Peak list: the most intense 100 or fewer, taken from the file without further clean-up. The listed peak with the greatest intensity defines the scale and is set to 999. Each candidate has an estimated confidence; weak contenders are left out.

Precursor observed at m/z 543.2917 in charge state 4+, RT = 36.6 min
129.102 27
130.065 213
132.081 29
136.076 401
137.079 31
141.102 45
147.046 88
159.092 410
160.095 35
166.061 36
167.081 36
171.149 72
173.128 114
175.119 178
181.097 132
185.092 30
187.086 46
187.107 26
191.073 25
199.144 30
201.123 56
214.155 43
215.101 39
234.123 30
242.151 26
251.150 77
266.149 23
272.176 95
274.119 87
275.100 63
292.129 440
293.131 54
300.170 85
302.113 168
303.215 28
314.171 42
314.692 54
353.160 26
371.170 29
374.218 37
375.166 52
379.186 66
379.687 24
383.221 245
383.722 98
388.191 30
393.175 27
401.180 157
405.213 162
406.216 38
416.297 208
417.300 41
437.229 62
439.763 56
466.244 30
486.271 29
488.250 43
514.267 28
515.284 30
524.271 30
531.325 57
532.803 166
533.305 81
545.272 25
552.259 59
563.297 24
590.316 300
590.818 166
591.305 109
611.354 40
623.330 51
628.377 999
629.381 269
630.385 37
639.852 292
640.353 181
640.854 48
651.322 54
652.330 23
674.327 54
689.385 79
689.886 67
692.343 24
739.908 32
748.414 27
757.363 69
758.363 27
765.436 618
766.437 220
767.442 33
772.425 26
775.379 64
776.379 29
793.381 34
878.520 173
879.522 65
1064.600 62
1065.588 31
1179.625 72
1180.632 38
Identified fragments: 175.12 -> y1+; 303.22 -> y2+; 416.30 -> y3+; 531.33 -> y4+; 628.38 -> y5+; 314.69 -> y5++; 765.44 -> y6+; 383.22 -> y6++; 878.52 -> y7+; 439.76 -> y7++; 1064.60 -> y8+; 532.80 -> y8++; 1179.63 -> y9+; 590.32 -> y9++; 639.85 -> y10++; 689.39 -> y11++; 739.91 -> y12++; 292.13 -> b2+; 405.21 -> b3+; 692.34 -> b5+; 793.38 -> b6+; 611.35 -> y5-NH3+; 748.41 -> y6-NH3+; 374.22 -> y6-H2O++; 274.12 -> b2-H2O+; 275.10 -> b2-NH3+; 674.33 -> b5-H2O+; 775.38 -> b6-H2O+; 171.15 -> int(VV-CO); 173.13 -> int(TV-CO); 187.11 -> int(VD-CO); 199.14 -> int(VV); 201.12 -> int(TV); 214.16 -> int(QI-CO); 215.10 -> int(VD); 242.15 -> int(QI); 251.15 -> int(IH); 272.18 -> int(IW-CO); 300.17 -> int(IW); 302.11 -> int(DW); 314.17 -> int(VVD); 401.18 -> int(VDW); 437.23 -> int(WIH); 488.25 -> int(WTTV); 514.27 -> int(VDWI); 552.26 -> int(DWIH); 136.08 -> imm. Y; 159.09 -> imm. W; 137.08 -> imm. Y isotope; 160.10 -> imm. W isotope; 293.13 -> b2+ isotope; 383.72 -> y6++ isotope; 406.22 -> b3+ isotope; 417.30 -> y3+ isotope; 533.31 -> y8++ isotope; 590.82 -> y9++ isotope; 629.38 -> y5+ isotope; 630.39 -> y5+ 2nd isotope; 640.35 -> y10++ isotope; 640.85 -> y10++ 2nd isotope; 689.89 -> y11++ isotope; 766.44 -> y6+ isotope; 767.44 -> y6+ 2nd isotope; 776.38 -> b6-H2O+ isotope; 879.52 -> y7+ isotope; 1180.63 -> y9+ isotope
Candidate: YQIWTTVVDWIHPDLKR (confidence 0.99)
Modifications: none
Chemical formula: C103H152N26O26
Precursor error: +0.3 ppm
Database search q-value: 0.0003
From protein: Complement factor I (CFI, P05156)
Neutral mass: 2169.138 Da
Order taken from the database: Y1-Q2, W4-T5

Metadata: The sample originates from Homo sapiens. Peptides were generated by digestion with trypsin. The instrument in this experiment was Q Exactive HF; ions were fragmented by HCD.